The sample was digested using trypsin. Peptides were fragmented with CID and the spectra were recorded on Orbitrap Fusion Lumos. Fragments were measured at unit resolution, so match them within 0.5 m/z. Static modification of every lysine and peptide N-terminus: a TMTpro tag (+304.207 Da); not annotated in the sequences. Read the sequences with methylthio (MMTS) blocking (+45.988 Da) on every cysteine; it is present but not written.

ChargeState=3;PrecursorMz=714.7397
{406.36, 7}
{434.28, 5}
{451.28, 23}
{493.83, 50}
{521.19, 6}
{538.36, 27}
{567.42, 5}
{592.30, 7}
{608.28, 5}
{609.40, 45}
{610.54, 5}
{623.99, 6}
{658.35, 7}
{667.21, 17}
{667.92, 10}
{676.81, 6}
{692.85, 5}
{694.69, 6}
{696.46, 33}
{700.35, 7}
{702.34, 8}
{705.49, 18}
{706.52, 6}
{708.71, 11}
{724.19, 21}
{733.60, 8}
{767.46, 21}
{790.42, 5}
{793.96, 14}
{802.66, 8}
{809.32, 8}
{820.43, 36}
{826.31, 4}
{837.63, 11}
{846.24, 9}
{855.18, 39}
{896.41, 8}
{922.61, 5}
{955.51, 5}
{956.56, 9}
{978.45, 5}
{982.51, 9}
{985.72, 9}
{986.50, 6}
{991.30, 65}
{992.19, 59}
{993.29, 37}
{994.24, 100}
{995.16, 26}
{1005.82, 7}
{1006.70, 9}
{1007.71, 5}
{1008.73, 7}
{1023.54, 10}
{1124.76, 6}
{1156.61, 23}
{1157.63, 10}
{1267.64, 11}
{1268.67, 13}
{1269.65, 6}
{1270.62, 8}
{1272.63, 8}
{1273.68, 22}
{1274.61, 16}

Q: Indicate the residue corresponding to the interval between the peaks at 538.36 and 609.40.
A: The two peaks differ by 71.04; this matches alanine (A), residue mass 71.04.

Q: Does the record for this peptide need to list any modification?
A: No, none.

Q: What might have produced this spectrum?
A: ESRPPDFISISASK (confidence 0.99)

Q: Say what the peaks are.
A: 406.36 = a1, 451.28 = y1, 493.83 = b6 2+, 538.36 = y2, 567.42 = b7 2+, 592.30 = y3-NH3, 609.40 = y3, 610.54 = y3 iso1, 623.99 = b8 2+, 658.35 = b9-H2O 2+, 667.21 = b9 2+, 696.46 = y4, 708.71 = precursor-H2O 3+, 724.19 = b10 2+, 733.60 = y11 2+, 767.46 = b11 2+, 793.96 = b12-H2O 2+, 802.66 = y12-H2O 2+ or b12 2+, 837.63 = b13-H2O 2+, 855.18 = y13 2+, 896.41 = y6, 1156.61 = y8, 1157.63 = y8 iso1